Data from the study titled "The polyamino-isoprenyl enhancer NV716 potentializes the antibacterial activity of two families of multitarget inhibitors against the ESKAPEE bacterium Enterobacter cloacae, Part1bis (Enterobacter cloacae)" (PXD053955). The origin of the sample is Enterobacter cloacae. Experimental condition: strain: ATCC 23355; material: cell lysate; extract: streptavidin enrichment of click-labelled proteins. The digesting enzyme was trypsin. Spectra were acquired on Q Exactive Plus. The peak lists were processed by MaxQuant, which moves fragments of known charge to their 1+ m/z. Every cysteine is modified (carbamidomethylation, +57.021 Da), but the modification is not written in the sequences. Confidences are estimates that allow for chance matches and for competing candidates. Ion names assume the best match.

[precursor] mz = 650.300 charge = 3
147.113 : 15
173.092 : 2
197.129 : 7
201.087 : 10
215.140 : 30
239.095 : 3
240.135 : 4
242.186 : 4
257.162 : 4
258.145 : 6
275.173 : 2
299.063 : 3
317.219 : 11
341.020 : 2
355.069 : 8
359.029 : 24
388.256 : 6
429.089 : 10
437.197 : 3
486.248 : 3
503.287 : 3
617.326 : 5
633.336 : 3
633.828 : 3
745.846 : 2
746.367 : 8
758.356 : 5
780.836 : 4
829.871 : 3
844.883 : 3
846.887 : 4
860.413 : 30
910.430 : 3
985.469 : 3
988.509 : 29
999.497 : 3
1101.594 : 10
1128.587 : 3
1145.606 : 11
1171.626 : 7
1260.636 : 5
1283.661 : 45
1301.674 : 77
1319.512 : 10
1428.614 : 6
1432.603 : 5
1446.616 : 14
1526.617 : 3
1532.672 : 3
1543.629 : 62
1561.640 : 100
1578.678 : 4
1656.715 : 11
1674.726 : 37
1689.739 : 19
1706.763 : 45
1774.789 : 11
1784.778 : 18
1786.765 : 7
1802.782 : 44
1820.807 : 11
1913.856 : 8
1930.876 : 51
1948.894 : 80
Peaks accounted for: 147.113 is y_1; 215.140 is a_2; 257.162 is y_2-H2O; 258.145 is y_2-NH3; 275.173 is y_2; 388.256 is y_3; 503.287 is y_4; 745.846 is y_12^2; 746.367 is y_6; 844.883 is y_14-H2O^2; 910.430 is y_15^2; 1128.587 is y_9-NH3; 1145.606 is y_9; 1260.636 is y_10; 1428.614 is b_12-H2O; 1446.616 is b_12; 1543.629 is b_13-H2O; 1561.640 is b_13; 1656.715 is b_14-H2O; 1674.726 is b_14; 1689.739 is y_14-NH3; 1706.763 is y_14; 1774.789 is a_15; 1784.778 is b_15-H2O; 1802.782 is b_15; 1948.894 is parent
Best candidate: EISEDDDRRSQDDIQK 0.99
Elemental formula: C76H125N25O35
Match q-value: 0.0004
Protein's organism: Enterobacter cloacae